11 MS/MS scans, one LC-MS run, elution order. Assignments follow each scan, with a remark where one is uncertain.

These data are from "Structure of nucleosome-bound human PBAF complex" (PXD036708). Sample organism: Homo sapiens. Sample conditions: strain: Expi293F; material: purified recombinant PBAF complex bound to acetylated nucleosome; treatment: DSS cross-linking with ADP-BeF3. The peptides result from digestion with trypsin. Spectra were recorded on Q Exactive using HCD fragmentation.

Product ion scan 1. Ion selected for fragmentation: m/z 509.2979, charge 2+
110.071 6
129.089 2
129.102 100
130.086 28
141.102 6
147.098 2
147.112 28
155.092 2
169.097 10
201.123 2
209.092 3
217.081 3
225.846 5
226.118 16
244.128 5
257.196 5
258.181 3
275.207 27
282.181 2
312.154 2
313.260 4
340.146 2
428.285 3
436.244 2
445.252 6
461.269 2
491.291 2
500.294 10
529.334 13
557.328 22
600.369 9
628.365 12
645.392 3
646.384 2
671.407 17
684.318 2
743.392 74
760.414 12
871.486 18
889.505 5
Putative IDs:
- GK[Trimethyl]ISEADKK 0.50
Peak annotations: 129.102 (y1-H2O), 130.086 (y1-NH3), 147.112 (y1), 201.123 (int. IS), 217.081 (int. SE), 244.128 (int. DK), 257.196 (y2-H2O), 258.181 (y2-NH3), 275.207 (y2), 313.260 (a3), 428.285 (b4), 436.244 (b8^2+), 461.269 (y4), 500.294 (precursor-H2O^2+), 529.334 (a5), 557.328 (b5), 600.369 (a6), 628.365 (b6), 743.392 (b7), 871.486 (b8)

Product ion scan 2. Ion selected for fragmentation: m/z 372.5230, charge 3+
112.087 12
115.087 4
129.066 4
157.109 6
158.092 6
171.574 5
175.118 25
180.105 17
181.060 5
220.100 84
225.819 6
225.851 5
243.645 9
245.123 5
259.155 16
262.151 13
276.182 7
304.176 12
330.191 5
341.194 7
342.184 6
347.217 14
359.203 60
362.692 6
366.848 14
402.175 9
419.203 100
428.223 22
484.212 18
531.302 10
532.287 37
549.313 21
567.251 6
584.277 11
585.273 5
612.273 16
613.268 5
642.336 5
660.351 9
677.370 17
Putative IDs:
- RFDLQN[Ammonia-loss]PSR 0.70
Peak annotations: 112.087 (imm(R-NH3)), 157.109 (y1-H2O), 158.092 (y1-NH3), 175.118 (y1), 180.105 (y3^2+), 220.100 (y4-NH3^2+), 245.123 (y2-NH3), 262.151 (y2), 276.182 (a2), 304.176 (b2), 341.194 (y3-H2O), 359.203 (y3), 366.848 (precursor-NH3^3+), 402.175 (b3-NH3), 419.203 (b3), 532.287 (b4), 567.251 (y5-NH3), 584.277 (y5), 642.336 (b5-H2O), 660.351 (b5)

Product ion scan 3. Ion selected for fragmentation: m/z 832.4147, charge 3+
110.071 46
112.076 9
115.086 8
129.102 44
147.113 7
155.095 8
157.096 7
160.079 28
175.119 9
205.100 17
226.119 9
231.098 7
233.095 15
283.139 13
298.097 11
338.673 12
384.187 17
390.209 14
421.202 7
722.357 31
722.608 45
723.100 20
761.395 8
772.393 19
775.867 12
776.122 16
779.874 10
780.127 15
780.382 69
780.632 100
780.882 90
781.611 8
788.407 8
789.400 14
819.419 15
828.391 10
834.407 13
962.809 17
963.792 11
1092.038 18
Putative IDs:
- HC[Carbamidomethyl]SKDALLAGLK[Carbamidomethyl]QDEPGQAGSQK 0.15
- HC[Carbamidomethyl]SK[Carbamidomethyl]DALLAGLKQDEPGQAGSQK 0.10
The fragments leave the site open.
Peak annotations under the best match: 110.071 (imm(H)), 129.102 (y1-H2O), 147.113 (y1), 298.097 (b2), 772.393 (y8), 789.400 (b14-NH3^2+)

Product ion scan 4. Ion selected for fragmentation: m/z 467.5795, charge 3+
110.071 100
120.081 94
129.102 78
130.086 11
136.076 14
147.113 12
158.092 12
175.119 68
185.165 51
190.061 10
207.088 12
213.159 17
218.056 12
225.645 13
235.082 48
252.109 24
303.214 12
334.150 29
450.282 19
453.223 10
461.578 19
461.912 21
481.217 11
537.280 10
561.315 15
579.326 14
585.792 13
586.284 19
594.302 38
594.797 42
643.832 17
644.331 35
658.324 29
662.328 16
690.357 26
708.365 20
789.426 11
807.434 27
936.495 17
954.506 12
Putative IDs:
- LVN[Ammonia-loss]HFVEEFKR 0.75
Peak annotations: 110.071 (imm(H)), 120.081 (imm(F)), 158.092 (y1-NH3), 175.119 (y1), 185.165 (a2), 207.088 (int. N[Ammonia-loss]H-CO), 213.159 (b2), 225.645 (y3^2+), 235.082 (int. N[Ammonia-loss]H), 303.214 (y2), 334.150 (int. VN[Ammonia-loss]H), 450.282 (y3), 461.578 (precursor-H2O^3+), 461.912 (precursor-NH3^3+), 481.217 (int. VN[Ammonia-loss]HF), 537.280 (y8-H2O^2+), 561.315 (y4-H2O), 579.326 (y4), 585.792 (y9-H2O^2+), 586.284 (y9-NH3^2+), 594.302 (b5), 594.797 (y9^2+), 644.331 (y10^2+), 690.357 (y5-H2O), 708.365 (y5), 789.426 (y6-H2O), 807.434 (y6), 936.495 (y7-H2O), 954.506 (y7)

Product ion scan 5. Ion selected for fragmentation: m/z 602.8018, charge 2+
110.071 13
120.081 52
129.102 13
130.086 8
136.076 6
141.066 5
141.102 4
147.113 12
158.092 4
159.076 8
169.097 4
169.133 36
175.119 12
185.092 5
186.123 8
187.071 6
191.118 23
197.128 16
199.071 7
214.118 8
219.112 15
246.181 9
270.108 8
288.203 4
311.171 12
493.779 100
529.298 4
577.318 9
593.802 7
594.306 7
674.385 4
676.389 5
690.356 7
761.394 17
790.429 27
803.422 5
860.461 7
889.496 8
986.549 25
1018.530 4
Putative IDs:
- GEGTVASWELR 0.90
PTMs: none
Calculated mass: 1203.5884 Da
Source protein: SWI/SNF-related matrix-associated actin-dependent regulator of chromatin subfamily D member 1 (SMARCD1, Q96GM5)
Residues: 200-210
Order not fixed by the main ion series: G1-E2, G3-T4, S7-E9
Peak annotations: 158.092 (y1-NH3), 159.076 (a2), 175.119 (y1), 187.071 (b2), 288.203 (y2), 690.356 (y5), 761.394 (y6), 860.461 (y7), 1018.530 (y9)

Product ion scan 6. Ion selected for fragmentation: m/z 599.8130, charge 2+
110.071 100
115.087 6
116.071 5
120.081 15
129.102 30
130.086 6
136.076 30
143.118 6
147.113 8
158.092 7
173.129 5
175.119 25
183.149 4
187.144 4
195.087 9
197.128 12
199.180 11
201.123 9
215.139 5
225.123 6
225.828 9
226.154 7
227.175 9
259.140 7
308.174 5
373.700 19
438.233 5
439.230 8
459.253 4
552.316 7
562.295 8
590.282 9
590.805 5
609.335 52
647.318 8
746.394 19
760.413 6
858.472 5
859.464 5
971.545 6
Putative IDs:
- [Glu->pyro-Glu]-ELDLHGLYTR 0.70
Peak annotations: 110.071 (imm(H)), 136.076 (imm(Y)), 158.092 (y1-NH3), 175.119 (y1), 195.087 (int. HG), 197.128 (a2), 225.123 (b2), 259.140 (y2-NH3), 373.700 (y6^2+), 439.230 (y3), 552.316 (y4), 590.805 (precursor-H2O^2+), 609.335 (y5), 647.318 (b6), 746.394 (y6), 859.464 (y7)

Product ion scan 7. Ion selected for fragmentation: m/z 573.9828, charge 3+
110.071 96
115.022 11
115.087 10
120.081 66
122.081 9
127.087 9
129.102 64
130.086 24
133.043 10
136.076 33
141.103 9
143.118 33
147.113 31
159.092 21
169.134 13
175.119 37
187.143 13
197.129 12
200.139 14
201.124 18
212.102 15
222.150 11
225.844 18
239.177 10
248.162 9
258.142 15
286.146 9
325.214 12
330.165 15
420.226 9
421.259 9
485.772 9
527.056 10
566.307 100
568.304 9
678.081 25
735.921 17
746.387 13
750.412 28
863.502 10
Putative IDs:
- RKPDGTTTLGLLHPVD 0.60
Peak annotations: 110.071 (imm(H)), 330.165 (y3), 420.226 (b8-H2O^2+), 421.259 (int. GLLH), 485.772 (b9^2+), 568.304 (precursor-NH3^3+), 735.921 (b14-NH3^2+), 750.412 (y7), 863.502 (y8)

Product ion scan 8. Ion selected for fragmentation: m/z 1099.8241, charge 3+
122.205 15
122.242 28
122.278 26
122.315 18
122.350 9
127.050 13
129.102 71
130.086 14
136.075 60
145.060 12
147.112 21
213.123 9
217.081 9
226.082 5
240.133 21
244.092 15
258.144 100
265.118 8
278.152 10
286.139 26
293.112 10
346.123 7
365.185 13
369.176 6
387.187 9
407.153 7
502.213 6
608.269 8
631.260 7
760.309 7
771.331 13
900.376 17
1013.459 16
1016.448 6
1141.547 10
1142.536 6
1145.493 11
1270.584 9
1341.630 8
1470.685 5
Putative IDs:
- [Carbamidomethyl]-DLTDEEKQEYLNEYEAEKIEYNESMK 0.70
Peak annotations: 129.102 (y1-H2O), 130.086 (y1-NH3), 136.075 (imm(Y)), 145.060 (a1), 147.112 (y1), 217.081 (int. TD), 226.082 (int. NE-H2O), 244.092 (int. NE), 258.144 (a2), 265.118 (int. EY-CO), 278.152 (y2), 286.139 (b2), 293.112 (int. EY), 346.123 (int. TDE), 365.185 (y3), 369.176 (b3-H2O), 387.187 (b3), 407.153 (int. NEY), 502.213 (b4), 608.269 (y5), 631.260 (b5), 771.331 (y6), 900.376 (y7), 1013.459 (y8), 1016.448 (b8), 1141.547 (y9), 1145.493 (b9), 1270.584 (y10), 1341.630 (y11), 1470.685 (y12)

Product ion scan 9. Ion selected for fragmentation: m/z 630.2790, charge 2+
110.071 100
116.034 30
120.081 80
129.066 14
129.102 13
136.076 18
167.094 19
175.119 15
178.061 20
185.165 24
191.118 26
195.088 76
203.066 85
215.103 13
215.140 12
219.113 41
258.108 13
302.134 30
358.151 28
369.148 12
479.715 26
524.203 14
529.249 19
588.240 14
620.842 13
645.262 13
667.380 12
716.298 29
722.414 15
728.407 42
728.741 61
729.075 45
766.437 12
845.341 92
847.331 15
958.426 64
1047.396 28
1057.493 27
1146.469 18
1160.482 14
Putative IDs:
- VLDSYGDD[Carbamidomethyl]YR 0.20
- VLDSYGD[Carbamidomethyl]DYR 0.20
The fragments leave the site open.
Peak annotations under the best match: 136.076 (imm(Y)), 175.119 (y1), 185.165 (a2), 524.203 (y8^2+), 845.341 (y6), 1047.396 (y8), 1160.482 (y9)

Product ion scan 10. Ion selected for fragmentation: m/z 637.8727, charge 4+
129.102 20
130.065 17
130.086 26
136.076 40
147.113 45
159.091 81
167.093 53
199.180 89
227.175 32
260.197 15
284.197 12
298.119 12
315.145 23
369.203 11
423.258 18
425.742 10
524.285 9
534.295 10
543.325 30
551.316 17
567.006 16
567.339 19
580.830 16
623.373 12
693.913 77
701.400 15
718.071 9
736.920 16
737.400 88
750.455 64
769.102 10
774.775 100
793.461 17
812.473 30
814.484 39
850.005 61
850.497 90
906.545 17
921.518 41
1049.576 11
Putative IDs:
- LLGIH[Carbamidomethyl]TQTRPVIIQALWQYIK 0.30
Peak annotations: 129.102 (y1-H2O), 130.086 (y1-NH3), 136.076 (imm(Y)), 147.113 (y1), 159.091 (imm(W)), 199.180 (a2), 227.175 (b2), 260.197 (y2), 284.197 (b3), 315.145 (int. WQ), 369.203 (y5^2+), 423.258 (y3), 425.742 (y6^2+), 534.295 (y4-NH3), 543.325 (b14^3+), 551.316 (y4), 567.006 (b15^3+), 567.339 (b15^3+ iso1), 693.913 (b12^2+), 718.071 (y17^3+), 737.400 (y5), 750.455 (b13^2+), 774.775 (y19^3+), 812.473 (y20^3+), 814.484 (b14^2+), 850.005 (b15^2+), 906.545 (b16^2+), 921.518 (b8), 1049.576 (y8)

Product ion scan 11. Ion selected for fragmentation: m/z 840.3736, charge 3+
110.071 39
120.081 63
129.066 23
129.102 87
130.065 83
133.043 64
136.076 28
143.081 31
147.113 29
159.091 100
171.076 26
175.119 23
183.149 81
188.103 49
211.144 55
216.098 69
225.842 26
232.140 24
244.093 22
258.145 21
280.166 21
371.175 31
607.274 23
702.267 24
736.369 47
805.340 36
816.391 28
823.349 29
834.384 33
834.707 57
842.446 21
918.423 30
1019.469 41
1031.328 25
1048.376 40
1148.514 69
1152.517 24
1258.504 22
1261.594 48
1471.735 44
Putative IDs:
- NTGDADQWC[Carbamidomethyl]PLLETLTD[Dehydrated]AEMEK 0.20
- NTGDADQWC[Carbamidomethyl]PLLETLT[Dehydrated]DAEMEK 0.20
The fragments leave the site open.
Peak annotations under the best match: 129.102 (y1-H2O), 133.043 (imm(C(cam))), 147.113 (y1), 159.091 (imm(W)), 183.149 (int. PL-CO), 188.103 (a2), 211.144 (int. PL), 216.098 (b2), 244.093 (int. DQ), 258.145 (y2-H2O), 371.175 (int. C[Carbamidomethyl]PL), 607.274 (y5), 702.267 (b7), 736.369 (y13^2+), 805.340 (y7), 816.391 (y14^2+), 918.423 (y8), 1019.469 (y9), 1048.376 (b9), 1148.514 (y10), 1152.517 (y20^2+), 1258.504 (b11), 1261.594 (y11), 1471.735 (y13)